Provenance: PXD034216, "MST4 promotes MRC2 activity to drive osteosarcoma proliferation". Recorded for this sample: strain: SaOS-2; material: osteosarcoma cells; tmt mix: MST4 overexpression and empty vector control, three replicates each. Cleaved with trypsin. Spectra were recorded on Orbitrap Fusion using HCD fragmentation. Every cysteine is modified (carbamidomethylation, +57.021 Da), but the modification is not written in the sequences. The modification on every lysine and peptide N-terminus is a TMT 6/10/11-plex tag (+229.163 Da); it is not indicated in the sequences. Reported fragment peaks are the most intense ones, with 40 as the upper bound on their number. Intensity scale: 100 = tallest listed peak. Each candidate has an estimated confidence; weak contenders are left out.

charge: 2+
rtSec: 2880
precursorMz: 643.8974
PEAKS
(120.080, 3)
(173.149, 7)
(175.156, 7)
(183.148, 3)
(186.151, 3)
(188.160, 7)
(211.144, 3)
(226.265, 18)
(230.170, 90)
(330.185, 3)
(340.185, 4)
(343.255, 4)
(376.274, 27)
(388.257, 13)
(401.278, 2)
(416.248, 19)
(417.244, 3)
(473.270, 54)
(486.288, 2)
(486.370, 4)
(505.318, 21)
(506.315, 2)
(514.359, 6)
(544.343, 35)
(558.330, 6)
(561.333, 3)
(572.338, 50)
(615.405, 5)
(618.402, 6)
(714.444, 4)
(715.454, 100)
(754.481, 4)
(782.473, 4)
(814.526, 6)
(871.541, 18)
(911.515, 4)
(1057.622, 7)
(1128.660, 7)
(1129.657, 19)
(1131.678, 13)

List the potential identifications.
WGVPIEK, probability 99%

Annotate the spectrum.
183.148 is int PI-28, 211.144 is int PI, 230.170 is intact tag, 340.185 is int PIE, 376.274 is y1, 388.257 is a1, 416.248 is b1, 473.270 is b2, 505.318 is y2, 544.343 is a3, 572.338 is b3, 618.402 is y3, 715.454 is y4, 754.481 is a5, 782.473 is b5, 814.526 is y5, 871.541 is y6, 911.515 is b6

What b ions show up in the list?
b1, b2, b3, b5 and b6.